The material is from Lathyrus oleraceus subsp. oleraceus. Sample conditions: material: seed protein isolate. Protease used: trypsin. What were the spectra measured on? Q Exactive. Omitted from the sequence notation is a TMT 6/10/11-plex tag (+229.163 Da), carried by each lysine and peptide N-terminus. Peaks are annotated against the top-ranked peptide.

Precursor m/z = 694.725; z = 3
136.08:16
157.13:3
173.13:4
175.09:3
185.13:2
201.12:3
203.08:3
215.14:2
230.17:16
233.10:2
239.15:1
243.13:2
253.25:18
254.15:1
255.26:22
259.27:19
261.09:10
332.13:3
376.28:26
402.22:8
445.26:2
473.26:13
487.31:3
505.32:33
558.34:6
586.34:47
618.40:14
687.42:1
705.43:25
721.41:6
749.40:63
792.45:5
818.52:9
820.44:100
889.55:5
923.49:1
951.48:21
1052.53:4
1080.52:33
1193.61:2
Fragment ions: {"Imm-Y": 136.08, "int(AL-CO)": 157.13, "int(LS-CO)": 173.13, "int(AM-CO)": 175.09, "int(AL)": 185.13, "int(LS)": 201.12, "int(AM)": 203.08, "int(EL-CO)": 215.14, "tag ion": 230.17, "int(ME-CO)": 233.10, "int(EL)": 243.13, "int(ME)": 261.09, "int(AME)": 332.13, "y1": 376.28, "b2": 402.22, "a3": 445.26, "b3": 473.26, "y2-H2O": 487.31, "y2": 505.32, "a4": 558.34, "b4": 586.34, "y3": 618.40, "y4-H2O": 687.42, "y4": 705.43, "a5": 721.41, "b5": 749.40, "a6": 792.45, "y5": 818.52, "b6": 820.44, "y6": 889.55, "a7": 923.49, "b7": 951.48, "a8": 1052.53, "b8": 1080.52, "b9": 1193.61}
Possible sequences: {"GDALYAMELALSLEK": 0.99}
Mods: only the fixed ones; Formula: C88[13C]8H158N18[15N]2O28S; Calculated monoisotopic mass: 2081.1484 Da; Bond coverage: 13 of 14; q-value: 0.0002; Precursor neutral mass: 2081.153 Da; Residues the ladder does not order: G1-D2